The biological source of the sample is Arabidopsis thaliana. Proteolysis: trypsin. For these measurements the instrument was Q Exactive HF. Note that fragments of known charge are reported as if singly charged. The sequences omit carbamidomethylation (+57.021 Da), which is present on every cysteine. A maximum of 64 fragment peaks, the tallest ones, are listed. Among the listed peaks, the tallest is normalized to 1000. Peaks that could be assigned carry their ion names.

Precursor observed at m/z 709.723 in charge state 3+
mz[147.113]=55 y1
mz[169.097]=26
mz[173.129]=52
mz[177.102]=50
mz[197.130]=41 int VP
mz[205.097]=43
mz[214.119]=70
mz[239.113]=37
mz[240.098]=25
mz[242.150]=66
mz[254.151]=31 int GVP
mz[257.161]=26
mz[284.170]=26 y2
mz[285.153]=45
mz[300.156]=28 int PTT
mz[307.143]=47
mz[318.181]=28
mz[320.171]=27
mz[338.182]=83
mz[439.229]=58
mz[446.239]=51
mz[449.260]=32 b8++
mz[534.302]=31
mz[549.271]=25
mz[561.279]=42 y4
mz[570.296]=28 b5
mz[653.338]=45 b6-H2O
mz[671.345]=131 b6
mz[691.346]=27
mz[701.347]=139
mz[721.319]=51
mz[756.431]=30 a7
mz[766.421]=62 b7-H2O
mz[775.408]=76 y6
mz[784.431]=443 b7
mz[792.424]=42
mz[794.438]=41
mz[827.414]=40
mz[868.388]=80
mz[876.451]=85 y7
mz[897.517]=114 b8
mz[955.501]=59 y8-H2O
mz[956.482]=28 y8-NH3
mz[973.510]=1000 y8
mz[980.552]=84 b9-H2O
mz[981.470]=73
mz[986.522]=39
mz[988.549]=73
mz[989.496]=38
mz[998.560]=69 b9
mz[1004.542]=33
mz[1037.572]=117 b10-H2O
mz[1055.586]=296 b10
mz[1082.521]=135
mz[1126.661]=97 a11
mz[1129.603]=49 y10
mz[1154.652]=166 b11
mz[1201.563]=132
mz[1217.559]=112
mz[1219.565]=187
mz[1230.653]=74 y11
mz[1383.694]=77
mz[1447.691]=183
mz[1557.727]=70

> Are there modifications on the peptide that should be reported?
None.

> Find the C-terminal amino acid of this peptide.
Lysine, K.

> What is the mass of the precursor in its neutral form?
By the relation M = (m/z − 1.00728) × 3, M is 2126.147 Da.

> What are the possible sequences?
RALNDTIITGVPTTINYHK - 0.99

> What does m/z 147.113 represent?
At m/z 147.113 the ion is y1, which denotes the last residue (K), charge 1+.